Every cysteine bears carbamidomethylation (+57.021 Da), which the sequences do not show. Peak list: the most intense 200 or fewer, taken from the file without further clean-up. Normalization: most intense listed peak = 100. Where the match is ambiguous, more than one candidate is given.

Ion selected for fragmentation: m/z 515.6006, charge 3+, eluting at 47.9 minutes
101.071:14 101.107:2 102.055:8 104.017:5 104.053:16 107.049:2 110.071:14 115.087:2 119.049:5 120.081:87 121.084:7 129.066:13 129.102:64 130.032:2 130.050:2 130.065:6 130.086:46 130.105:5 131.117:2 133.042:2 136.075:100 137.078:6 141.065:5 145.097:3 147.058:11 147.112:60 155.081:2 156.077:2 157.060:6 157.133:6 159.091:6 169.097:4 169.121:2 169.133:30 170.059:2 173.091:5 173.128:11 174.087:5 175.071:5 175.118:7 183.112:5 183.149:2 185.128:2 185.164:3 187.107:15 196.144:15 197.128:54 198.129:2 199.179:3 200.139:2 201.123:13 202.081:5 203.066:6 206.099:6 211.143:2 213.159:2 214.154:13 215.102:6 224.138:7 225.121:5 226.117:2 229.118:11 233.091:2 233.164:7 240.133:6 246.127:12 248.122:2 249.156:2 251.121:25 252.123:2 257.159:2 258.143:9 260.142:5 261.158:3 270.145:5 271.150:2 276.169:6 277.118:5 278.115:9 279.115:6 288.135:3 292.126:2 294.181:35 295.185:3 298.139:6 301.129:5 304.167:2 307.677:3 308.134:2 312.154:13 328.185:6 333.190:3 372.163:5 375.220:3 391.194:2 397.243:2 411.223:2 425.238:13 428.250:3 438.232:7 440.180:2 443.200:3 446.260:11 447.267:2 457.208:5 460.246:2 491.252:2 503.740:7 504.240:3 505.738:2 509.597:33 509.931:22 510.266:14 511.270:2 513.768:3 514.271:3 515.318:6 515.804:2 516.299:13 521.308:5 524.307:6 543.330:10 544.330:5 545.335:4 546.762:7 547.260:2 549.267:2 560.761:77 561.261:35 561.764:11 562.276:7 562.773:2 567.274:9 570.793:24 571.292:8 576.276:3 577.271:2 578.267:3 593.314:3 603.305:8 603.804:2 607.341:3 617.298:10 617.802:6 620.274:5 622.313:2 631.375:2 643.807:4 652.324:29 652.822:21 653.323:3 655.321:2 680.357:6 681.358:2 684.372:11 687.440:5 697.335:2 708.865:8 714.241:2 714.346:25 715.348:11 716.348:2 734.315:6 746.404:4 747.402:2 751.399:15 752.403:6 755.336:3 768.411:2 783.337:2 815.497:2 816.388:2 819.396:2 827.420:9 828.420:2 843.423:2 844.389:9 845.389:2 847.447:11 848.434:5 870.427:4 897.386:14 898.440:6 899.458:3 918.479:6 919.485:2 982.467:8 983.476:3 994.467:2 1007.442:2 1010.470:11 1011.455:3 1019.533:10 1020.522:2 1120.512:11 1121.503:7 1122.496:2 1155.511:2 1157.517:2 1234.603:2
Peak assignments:
| m/z | ion |
|---|---|
| 147.112 | y1 |
| 294.181 | y2 |
| 521.308 | y4 |
| 261.158 | y4^2+ |
| 684.372 | y5 |
| 870.427 | y7 |
| 513.768 | y8^2+ |
| 570.793 | y9^2+ |
| 652.324 | y10^2+ |
| 708.865 | y11^2+ |
| 129.102 | y1-18 |
| 130.086 | y1-17 |
| 276.169 | y2-18 |
| 562.276 | y9-17^2+ |
| 643.807 | y10-17^2+ |
| 224.138 | b2-18 |
| 225.121 | b2-17 |
| 844.389 | b7-17 |
| 503.740 | b8-18^2+ |
| 1120.512 | b9-18 |
| 560.761 | b9-18^2+ |
| 617.298 | b10-18^2+ |
| 101.071 | a1 |
| 214.154 | a2 |
| 509.597 | p-18^3+ |
| 271.150 | internal-NR |
| 278.115 | internal-YN |
| 391.194 | internal-LYN |
| 101.107 | K immonium |
| 102.055 | E immonium |
| 120.081 | F immonium |
| 136.075 | Y immonium |
| 121.084 | F immonium iso1 |
| 137.078 | Y immonium iso1 |
| 295.185 | y2 iso1 |
| 504.240 | b8-18^2+ iso1 |
| 509.931 | p-18^3+ iso1 |
| 510.266 | p-18^3+ iso2 |
| 514.271 | y8^2+ iso1 |
| 561.261 | b9-18^2+ iso1 |
| 561.764 | b9-18^2+ iso2 |
| 562.773 | y9-17^2+ iso1 |
| 571.292 | y9^2+ iso1 |
| 617.802 | b10-18^2+ iso1 |
| 652.822 | y10^2+ iso1 |
| 653.323 | y10^2+ iso2 |
| 845.389 | b7-17 iso1 |
Proposed sequence: QLYNRGEYNIFK, 99%
Calculated monoisotopic mass: 1543.7783 Da; Mass error: +1.1 ppm; Matched intensity: 50%; Protein match: Golgi-associated RAB2 interactor protein 3 (GARIN3, Q8TC56); Measured neutral mass: 1543.780 Da; Residues the ladder does not order: G6-E7, N9-I10

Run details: The sample derives from Homo sapiens. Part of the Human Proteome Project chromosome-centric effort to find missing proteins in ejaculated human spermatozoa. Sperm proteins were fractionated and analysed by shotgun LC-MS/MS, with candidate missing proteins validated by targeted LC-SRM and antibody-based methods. enzyme=trypsin. Fragmentation: HCD.